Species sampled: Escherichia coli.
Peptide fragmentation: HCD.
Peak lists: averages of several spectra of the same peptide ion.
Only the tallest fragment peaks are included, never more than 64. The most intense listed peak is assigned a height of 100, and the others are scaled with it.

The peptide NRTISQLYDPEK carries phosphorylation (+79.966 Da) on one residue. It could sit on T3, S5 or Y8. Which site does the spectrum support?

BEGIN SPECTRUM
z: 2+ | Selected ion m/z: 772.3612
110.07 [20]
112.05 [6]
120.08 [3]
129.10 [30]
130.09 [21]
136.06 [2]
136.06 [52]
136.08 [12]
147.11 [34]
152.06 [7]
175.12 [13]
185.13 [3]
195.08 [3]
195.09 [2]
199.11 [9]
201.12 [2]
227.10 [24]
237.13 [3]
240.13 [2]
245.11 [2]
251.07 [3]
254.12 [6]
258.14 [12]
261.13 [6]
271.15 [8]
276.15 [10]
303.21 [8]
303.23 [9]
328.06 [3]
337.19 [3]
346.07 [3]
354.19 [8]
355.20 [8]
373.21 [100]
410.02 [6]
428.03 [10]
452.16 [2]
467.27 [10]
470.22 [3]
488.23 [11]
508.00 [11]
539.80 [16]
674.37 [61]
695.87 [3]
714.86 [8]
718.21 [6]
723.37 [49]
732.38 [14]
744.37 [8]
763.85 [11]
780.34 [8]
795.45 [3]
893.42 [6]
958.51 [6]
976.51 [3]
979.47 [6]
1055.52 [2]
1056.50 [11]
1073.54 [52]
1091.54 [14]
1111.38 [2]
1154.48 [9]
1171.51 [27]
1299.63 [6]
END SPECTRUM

T3 carries the modification: NRT[+79.9663]ISQLYDPEK. The evidence from b3 at 452.16 and y8 at 979.47 fits T3 and not S5. T3 accounts for b6 at 780.34, b7 at 893.42 and y8 at 979.47, which Y8 cannot do.

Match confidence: high
Identified fragments: y3 = 373.21; b9-H3PO4 = 1073.54; p-H3PO4++ = 723.37; y1 = 147.11; y1-H2O = 129.10; b9 = 1171.51; int. PE = 227.10; y1-NH3 = 130.09; Y immonium = 136.08; y2-H2O = 258.14; y4 = 488.23; p-NH3++ = 763.85; y2 = 276.15; b4-H3PO4 = 467.27; b9-NH3 = 1154.48; int. PE-CO = 199.11; y3-H2O = 355.20; b3-H3PO4 = 354.19; b2 = 271.15; b6 = 780.34; y8 = 979.47; b2-NH3 = 254.12; b8-H3PO4 = 958.51; b7 = 893.42; b11-H3PO4 = 1299.63; b7-H3PO4 = 795.45; y4-H2O = 470.22; b3 = 452.16; int. IS = 201.12